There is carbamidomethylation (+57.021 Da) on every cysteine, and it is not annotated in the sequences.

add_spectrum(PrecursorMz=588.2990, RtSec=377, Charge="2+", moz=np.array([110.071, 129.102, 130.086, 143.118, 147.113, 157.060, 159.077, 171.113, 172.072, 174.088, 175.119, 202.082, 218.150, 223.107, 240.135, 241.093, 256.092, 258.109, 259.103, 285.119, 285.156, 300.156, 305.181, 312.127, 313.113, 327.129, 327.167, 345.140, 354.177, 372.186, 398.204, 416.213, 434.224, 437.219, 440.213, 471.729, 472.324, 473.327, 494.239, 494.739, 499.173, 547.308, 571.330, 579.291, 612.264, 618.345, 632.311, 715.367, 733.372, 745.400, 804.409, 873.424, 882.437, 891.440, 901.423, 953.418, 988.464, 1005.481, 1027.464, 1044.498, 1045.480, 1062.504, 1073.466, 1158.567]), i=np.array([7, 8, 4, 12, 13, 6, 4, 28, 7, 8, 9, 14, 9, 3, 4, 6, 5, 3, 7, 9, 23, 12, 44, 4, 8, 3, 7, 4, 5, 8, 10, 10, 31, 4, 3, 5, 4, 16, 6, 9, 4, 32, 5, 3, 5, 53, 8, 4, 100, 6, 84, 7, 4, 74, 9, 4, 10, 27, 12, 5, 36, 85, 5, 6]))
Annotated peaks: y1 +K (147.113), y2 +A (218.150), y3 +S (305.181), y4 +E (434.224), y5 +L (547.308), y6 +A (618.345), y7 +D (733.372), y8 +A (804.409), y9 +S (891.440), y10 +N (1005.481), y11 +G (1062.504), b2 +LG (171.113), b3 +N (285.156), b4 +S (372.186), y1-H2O (129.102), y1-NH3 (130.086), y4-H2O (416.213), y7-H2O (715.367), y9-H2O (873.424), y9-H2O++ (437.219), y10-NH3 (988.464), y10-H2O++ (494.239), y11-H2O (1044.498), y11-NH3 (1045.480), b4-H2O (354.177), b7-NH3 (612.264), a2 (143.118), precursor-H2O++ (579.291), int SA (159.077), int GN (172.072), int NS-CO (174.088), int NS (202.082), int GNS-H2O (241.093), int ADA (258.109), int GNS (259.103), int DAL (300.156), int SADA (345.140)
Sequence: LGNSADALESAK (very strong, 99%)
Modifications: none
Theoretical neutral mass: 1174.5830 Da
Bond coverage: 11 of 11
Measured neutral mass: 1174.583 Da
Stretches of unproven order: none

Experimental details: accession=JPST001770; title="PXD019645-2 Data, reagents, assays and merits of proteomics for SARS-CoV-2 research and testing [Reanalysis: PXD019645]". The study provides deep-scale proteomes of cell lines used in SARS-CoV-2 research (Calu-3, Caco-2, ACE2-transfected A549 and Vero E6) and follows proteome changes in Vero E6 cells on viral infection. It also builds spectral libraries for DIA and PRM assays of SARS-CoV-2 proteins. Proteins were cut into peptides with trypsin. Mass spectrometer used: Orbitrap Fusion Lumos.